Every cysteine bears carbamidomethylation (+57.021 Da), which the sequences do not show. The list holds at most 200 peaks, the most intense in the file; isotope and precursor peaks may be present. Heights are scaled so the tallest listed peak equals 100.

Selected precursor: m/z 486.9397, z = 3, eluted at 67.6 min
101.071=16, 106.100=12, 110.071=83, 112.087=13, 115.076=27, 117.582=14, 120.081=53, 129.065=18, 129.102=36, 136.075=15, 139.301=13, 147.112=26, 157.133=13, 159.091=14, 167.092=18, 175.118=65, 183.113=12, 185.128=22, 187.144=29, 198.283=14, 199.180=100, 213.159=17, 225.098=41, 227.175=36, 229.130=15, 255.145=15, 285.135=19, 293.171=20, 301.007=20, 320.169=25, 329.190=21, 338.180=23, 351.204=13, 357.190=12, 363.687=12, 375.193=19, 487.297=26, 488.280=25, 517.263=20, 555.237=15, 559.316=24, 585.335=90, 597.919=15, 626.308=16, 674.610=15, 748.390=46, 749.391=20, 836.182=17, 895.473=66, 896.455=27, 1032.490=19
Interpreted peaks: 175.118 (y1) | 375.193 (y3) | 585.335 (y5) | 293.171 (y5^2) | 748.390 (y6) | 895.473 (y7) | 227.175 (b2) | 357.190 (y3-H2O) | 199.180 (a2) | 157.133 (LA-CO internal) | 185.128 (LA internal) | 225.098 (SH internal) | 285.135 (HF internal) | 320.169 (LSH-H2O internal) | 338.180 (LSH internal) | 110.071 (Imm-H) | 112.087 (Imm-R-NH3) | 120.081 (Imm-F) | 136.075 (Imm-Y) | 749.391 (y6+i)
Candidate: LILSHFYPLAER 0.99
Modifications: none | Chemical formula: C70H107N17O17 | Theoretical neutral mass: 1457.8031 Da | Protein match: Putative Ribonuclease Z (NITMOv2_0470, A0A0K2G7H4) | Species: Nitrospira moscoviensis | Observed mass: 1457.797 Da | Order taken from the database: L3-H5, P8-L9, A10-E11

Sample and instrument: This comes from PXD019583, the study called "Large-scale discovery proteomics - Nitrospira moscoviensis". The sample material stems from Nitrospira moscoviensis. Conditions of this sample: run type: fraction series; strain: M-1; genome: NZ_CP011801.1; material: cells; medium: NOB mineral salts medium with nitrite; setting: membrane bioreactor, steady state; extract: soluble protein fraction, high pH reversed-phase fractionated; fraction: high pH fraction 7. The proteins underwent trypsin digestion. Spectra were acquired on Q Exactive.